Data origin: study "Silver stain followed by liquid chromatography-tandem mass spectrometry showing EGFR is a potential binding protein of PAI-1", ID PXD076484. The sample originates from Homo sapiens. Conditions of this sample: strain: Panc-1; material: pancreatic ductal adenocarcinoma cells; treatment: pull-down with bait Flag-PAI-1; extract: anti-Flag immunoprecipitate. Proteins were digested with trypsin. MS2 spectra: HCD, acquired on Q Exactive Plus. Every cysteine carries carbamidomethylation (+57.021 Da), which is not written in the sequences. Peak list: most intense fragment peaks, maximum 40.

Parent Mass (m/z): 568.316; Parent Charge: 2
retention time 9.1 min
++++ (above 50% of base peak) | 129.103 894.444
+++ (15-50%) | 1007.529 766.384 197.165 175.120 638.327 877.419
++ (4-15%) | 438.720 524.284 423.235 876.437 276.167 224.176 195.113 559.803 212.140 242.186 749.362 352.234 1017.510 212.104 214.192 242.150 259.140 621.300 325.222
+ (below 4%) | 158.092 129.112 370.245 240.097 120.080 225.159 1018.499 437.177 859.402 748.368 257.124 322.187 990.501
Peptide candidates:
* KIQQNTFTR (confidence 0.99)
Mods: none; Matched intensity: 65%; Bond coverage: 8 of 8; Observed mass: 1134.617 Da; Order taken from the database: none
Explained peaks:
ion	m/z
Imm-F	120.080
y1-NH3	158.092
y1	175.120
a2	214.192
b2-H2O	224.176
b2-NH3	225.159
IQ internal	242.150
b2	242.186
QQ internal	257.124
y2-NH3	259.140
y2	276.167
b3-H2O	352.234
b3	370.245
y3	423.235
y7-H2O^2	438.720
y4	524.284
precursor-NH3^2	559.803
y5-NH3	621.300
y5	638.327
y6-H2O	748.368
y6-NH3	749.362
y6	766.384
y7-H2O	876.437
y7-NH3	877.419
y7	894.444
y8-NH3	990.501
y8	1007.529